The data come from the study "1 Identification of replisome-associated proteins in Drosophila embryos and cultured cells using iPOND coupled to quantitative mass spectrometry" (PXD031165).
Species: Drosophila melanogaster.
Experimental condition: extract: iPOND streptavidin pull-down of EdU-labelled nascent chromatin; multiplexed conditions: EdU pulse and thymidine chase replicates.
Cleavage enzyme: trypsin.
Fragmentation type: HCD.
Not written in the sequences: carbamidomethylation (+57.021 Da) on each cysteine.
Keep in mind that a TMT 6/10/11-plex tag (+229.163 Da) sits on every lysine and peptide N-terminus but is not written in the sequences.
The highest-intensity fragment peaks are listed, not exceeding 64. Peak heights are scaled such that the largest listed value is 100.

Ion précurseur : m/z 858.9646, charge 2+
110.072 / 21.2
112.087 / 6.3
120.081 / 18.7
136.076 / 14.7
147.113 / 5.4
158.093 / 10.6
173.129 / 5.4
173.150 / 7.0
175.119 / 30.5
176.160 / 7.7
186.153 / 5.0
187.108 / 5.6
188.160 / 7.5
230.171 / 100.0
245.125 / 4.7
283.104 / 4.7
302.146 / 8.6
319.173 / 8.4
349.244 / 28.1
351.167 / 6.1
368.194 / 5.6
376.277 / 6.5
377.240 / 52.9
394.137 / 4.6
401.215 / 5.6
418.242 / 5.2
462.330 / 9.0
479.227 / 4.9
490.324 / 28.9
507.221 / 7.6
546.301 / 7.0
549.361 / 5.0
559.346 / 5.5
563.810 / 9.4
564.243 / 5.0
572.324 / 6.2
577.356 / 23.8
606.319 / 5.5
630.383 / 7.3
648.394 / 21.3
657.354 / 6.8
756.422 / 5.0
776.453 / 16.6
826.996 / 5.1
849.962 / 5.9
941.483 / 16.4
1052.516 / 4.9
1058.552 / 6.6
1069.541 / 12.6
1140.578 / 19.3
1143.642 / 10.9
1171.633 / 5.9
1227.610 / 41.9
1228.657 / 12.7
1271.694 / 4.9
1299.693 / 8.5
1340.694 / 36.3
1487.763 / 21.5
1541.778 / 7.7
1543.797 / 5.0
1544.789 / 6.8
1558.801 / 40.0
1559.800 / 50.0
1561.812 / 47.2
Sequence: FLSAQGD[Dehydrated]QLGAVGSR (confidence 0.85) / something else (confidence 0.15)
Precursor mass error: -0.7 ppm; Share of listed intensity explained: 64%; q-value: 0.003; Observed mass: 1715.915 Da
Annotation: 175.119 y1 +R; 319.173 y3 +GS; 418.242 y4 +V; 546.301 y6 +GA; 941.483 y10; 1069.541 y11 +Q; 1140.578 y12 +A; 1227.610 y13 +S; 1340.694 y14 +L; 377.240 b1 +F; 490.324 b2 +L; 577.356 b3 +S; 648.394 b4 +A; 776.453 b5 +Q; 1058.552 b8 +GD[Dehydrated]Q; 1171.633 b9 +L; 1228.657 b10 +G; 1299.693 b11 +A; 158.093 y1-NH3; 245.125 y2-NH3; 302.146 y3-NH3; 401.215 y4-NH3; 1052.516 y11-NH3; 559.346 b3-H2O; 630.383 b4-H2O; 349.244 a1; 462.330 a2; 549.361 a3; 1143.642 a9; 1271.694 a11; 849.962 precursor-H2O 2+; 283.104 int(QGD[Dehydrated]); 112.087 immonium R-NH3; 120.081 immonium F; 230.171 tag ion